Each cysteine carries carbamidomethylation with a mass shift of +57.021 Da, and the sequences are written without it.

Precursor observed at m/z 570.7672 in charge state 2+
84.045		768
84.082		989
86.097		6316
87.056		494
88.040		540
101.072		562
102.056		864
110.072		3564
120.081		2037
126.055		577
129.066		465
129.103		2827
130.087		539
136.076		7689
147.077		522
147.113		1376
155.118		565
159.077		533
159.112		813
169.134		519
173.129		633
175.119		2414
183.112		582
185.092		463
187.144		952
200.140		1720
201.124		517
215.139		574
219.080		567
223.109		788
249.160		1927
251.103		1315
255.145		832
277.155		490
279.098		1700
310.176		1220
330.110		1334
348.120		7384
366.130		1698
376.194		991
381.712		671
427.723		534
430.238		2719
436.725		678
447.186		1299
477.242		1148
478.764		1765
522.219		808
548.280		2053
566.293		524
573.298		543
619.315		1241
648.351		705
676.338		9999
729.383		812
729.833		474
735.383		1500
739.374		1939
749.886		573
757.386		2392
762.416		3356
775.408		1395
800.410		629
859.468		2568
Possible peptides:
1. (+27.99)-SYSVGAATGGSR, probability 80%
Annotation: 88.040 is a1 | 101.072 is internal GA-CO | 129.066 is internal GA | 136.076 is imm Y | 159.077 is internal TG | 175.119 is y1 | 251.103 is a2 | 279.098 is b2 | 348.120 is b3-H2O | 366.130 is b3 | 376.194 is y4 | 447.186 is b4-H2O | 477.242 is y5 | 522.219 is b5 | 548.280 is y6 | 619.315 is y7 | 676.338 is y8 | 775.408 is y9

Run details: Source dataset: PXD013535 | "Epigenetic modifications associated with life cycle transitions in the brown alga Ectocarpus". This one is from Ectocarpus siliculosus. Experimental condition: strain: Ec32; material: histones from isolated nuclei; extract: acid-extracted histones, SDS-PAGE gel band, protease digest. enzyme=trypsin. Tandem mass spectra were obtained on Q Exactive HF-X by means of HCD fragmentation.